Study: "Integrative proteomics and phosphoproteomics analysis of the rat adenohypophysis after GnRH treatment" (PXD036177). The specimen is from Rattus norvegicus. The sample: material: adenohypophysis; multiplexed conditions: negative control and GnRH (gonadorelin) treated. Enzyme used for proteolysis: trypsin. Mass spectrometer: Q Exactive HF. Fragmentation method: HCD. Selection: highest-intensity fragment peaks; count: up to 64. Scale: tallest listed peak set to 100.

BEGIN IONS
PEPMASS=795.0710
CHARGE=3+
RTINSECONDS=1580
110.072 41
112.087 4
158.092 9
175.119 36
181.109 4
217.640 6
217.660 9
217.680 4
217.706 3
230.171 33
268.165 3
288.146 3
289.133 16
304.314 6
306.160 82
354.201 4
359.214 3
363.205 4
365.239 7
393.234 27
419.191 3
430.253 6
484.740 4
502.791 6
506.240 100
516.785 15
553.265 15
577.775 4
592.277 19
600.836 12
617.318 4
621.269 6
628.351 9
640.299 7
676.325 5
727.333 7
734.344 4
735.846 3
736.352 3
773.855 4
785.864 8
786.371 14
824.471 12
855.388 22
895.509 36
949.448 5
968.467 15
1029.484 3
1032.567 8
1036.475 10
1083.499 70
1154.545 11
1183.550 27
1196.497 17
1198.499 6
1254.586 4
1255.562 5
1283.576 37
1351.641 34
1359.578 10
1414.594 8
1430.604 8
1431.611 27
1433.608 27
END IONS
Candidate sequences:
1) [TMT6plex]-EAPTPVAHPAPGGPEEQWQR	0.99
Modified residues: a TMT 6/10/11-plex tag on the N-terminus | Chemical formula: C103[13C]4H160N29[15N]O32 | Monoisotopic mass: 2382.1919 Da | Error: -0.3 ppm | Share of listed intensity explained: 46% | Cleavages seen: 11 of 19 | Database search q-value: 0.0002 | Protein: Zinc finger protein 512B (Zfp512b, A0A8I6AJD9) | Position in protein: 616-635 | Species: Rattus norvegicus | Observed mass: 2382.191 Da | Order taken from the database: P3-T4, P5-V6, P11-G12, G13-E16, Q17-Q19
Ion assignments:
- 175.119: y_1
- 617.318: y_4
- 1029.484: y_8
- 1183.550: y_10
- 592.277: y_10 2+
- 1254.586: y_11
- 1351.641: y_12
- 676.325: y_12 2+
- 359.214: b_1
- 430.253: b_2
- 628.351: b_4
- 824.471: b_6
- 895.509: b_7
- 1032.567: b_8
- 516.785: b_8 2+
- 600.836: b_10 2+
- 158.092: y_1-NH3
- 506.240: y_8-H2O 2+
- 735.846: y_13-H2O 2+
- 968.467: y_18-H2O 2+
- 268.165: int. PVA
- 110.072: immonium H
- 112.087: immonium R-NH3
- 230.171: whole tag
- 736.352: y_13-H2O 2+ 13C
Apparently also in the isolation window: [TMT6plex]-YC[Carbamidomethyl]SSQIDAEMR, 2+, precursor 794.87. Ions: y_2 306.160, b_2 553.265, y_5 621.269, b_3 640.299, b_4 727.333, b_5 855.388, y_9 1036.475, b_7 1083.499, y_10 1196.497, b_9 1283.576